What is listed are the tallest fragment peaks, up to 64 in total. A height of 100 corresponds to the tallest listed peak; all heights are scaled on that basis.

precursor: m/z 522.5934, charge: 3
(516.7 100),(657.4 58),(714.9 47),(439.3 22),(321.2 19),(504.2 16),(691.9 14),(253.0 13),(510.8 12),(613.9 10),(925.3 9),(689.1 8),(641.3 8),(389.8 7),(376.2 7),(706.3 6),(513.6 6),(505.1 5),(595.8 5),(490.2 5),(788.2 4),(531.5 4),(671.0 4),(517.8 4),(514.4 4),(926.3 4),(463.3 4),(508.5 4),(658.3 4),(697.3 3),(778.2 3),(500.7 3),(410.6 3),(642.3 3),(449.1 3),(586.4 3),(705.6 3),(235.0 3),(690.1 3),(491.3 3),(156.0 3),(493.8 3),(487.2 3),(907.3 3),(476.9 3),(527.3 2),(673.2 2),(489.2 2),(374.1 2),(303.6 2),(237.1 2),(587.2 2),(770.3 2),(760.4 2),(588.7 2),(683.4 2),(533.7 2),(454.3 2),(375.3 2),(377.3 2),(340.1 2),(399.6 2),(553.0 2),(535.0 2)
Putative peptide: HDSGYEVHHQK[TMT6plex] (99%)
Calculated monoisotopic mass: 1564.7585 Da | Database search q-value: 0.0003 | Protein's organism: Homo sapiens | Order not fixed by the main ion series: G4-E6
Ions assigned: {"y1": 376.2, "y2": 504.2, "y3": 641.3, "y3^2": 321.2, "y5^2": 439.3, "y8^2": 613.9, "y9^2": 657.4, "y10^2": 714.9, "b2": 253.0, "b3": 340.1, "b6": 689.1, "b7": 788.2, "b8": 925.3, "b10^2": 595.8, "y2-NH3": 487.2, "b2-H2O": 235.0, "b8-H2O": 907.3, "parent-H2O^3": 516.7, "y1 M+1": 377.3, "y2 M+1": 505.1, "y3 M+1": 642.3, "b6 M+1": 690.1, "b8 M+1": 926.3}

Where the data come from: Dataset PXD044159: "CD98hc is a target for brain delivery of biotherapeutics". Sample origin: Homo sapiens. Proteins were digested with trypsin. Acquired on Orbitrap Fusion with CID. Fragment m/z values are accurate only to about 0.5.